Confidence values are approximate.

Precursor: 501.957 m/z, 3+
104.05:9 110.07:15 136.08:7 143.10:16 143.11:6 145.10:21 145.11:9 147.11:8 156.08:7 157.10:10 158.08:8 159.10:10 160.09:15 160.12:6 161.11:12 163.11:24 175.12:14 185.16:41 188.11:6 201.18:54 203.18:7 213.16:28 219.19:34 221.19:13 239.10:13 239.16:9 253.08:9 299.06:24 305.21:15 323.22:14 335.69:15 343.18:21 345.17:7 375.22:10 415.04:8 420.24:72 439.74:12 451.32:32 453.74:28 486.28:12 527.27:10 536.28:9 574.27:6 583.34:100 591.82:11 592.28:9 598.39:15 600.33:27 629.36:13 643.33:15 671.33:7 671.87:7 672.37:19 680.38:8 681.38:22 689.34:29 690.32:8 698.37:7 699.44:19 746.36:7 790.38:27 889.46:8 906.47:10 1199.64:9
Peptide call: [iTRAQ8plex]-RGQMEFK[iTRAQ8plex]
Confidence in the match: likely
Interpreted peaks:
imm M	104.05
whole tag	305.21
y1	451.32
b5++	453.74
b6++	527.27
y2	598.39
b3-NH3	629.36
b5-NH3	889.46
b5	906.47

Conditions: Sample origin: Penaeus vannamei. Sample conditions: material: hepatopancreas; treatment: white spot syndrome virus infection; time: 12 h post infection. Digest: trypsin. Spectra were acquired on Q Exactive HF.